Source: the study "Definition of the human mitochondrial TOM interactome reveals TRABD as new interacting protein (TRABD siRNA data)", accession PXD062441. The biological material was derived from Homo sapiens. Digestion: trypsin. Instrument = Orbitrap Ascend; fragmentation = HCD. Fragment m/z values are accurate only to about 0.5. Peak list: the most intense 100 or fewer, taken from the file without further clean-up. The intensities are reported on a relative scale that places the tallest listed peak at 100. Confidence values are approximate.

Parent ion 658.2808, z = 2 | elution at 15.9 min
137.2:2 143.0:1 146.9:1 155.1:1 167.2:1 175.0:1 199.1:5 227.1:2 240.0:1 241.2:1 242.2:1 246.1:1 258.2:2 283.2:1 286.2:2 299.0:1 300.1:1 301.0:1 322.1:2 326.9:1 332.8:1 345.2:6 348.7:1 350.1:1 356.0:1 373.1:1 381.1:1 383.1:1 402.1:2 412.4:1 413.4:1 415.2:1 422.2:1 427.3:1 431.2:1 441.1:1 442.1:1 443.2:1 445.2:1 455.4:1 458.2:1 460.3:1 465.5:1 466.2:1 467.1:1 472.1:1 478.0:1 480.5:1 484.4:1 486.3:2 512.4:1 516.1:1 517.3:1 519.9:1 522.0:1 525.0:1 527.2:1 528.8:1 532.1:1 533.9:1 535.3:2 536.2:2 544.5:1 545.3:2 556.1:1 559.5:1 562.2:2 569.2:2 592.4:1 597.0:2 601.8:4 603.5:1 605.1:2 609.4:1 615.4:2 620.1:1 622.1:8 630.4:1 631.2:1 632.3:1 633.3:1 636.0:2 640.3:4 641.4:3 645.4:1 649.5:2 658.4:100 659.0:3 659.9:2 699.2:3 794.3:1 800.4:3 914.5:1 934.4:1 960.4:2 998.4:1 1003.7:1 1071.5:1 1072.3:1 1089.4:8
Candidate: IIEC[Carbamidomethyl]THC[Carbamidomethyl]GC[Carbamidomethyl]R[Label:13C(6)15N(4)], 99%
Molecular formula: C44[13C]6H84N14[15N]4O17S3
Theoretical neutral mass: 1314.5507 Da
Explained intensity: 17%
Bond coverage: 8 of 9
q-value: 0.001
Taxon: Homo sapiens
Precursor neutral mass: 1314.547 Da
Labelled peaks: 345.2 y2+, 402.1 y3+, 562.2 y4+, 699.2 y5+, 800.4 y6+, 960.4 y7+, 1089.4 y8+, 601.8 y9++, 227.1 b2+, 356.0 b3+, 516.1 b4+, 167.2 y1-H2O+, 199.1 a2+, 649.5 parent-H2O++